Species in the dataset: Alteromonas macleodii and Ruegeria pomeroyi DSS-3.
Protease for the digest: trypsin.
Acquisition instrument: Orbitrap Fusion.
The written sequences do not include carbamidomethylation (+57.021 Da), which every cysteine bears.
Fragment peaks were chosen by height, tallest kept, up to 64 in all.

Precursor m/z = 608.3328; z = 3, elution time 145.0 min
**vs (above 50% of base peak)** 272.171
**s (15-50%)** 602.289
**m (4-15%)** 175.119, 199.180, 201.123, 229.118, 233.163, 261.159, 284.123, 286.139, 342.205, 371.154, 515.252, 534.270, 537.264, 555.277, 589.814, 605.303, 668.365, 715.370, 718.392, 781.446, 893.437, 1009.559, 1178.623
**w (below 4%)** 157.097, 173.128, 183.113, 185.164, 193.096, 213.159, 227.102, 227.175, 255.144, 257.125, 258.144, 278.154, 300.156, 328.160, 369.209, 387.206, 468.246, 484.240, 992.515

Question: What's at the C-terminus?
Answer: R, arginine.

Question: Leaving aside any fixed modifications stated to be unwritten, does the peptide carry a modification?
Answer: No modifications to list.

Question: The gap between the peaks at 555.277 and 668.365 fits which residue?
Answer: For a gap of 113.088, the match is leucine or isoleucine (L/I), with residue mass 113.084.

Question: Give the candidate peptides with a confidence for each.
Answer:
- SPADIAILLDVISGADPR [99%]

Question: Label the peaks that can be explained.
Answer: 272.17 y2; 602.29 y6; 668.37 b7; 175.12 y1; 515.25 y5; 555.28 b6; 715.37 y7; 1009.56 b10; 781.45 b8; 371.15 b4; 537.26 b6-H2O; 201.12 internal-IS; 229.12 internal-DI; 284.12 internal-PAD; 199.18 internal-IL-CO; 342.21 internal-LLD; 484.24 b5; 255.14 y2-NH3; 468.25 internal-PADIA; 185.16 internal-VI-CO; 300.16 internal-ADI; 227.18 internal-IL; 258.14 internal-ISG; 183.11 internal-IS-H2O; 173.13 internal-IS-CO; 213.16 internal-VI; 157.10 a2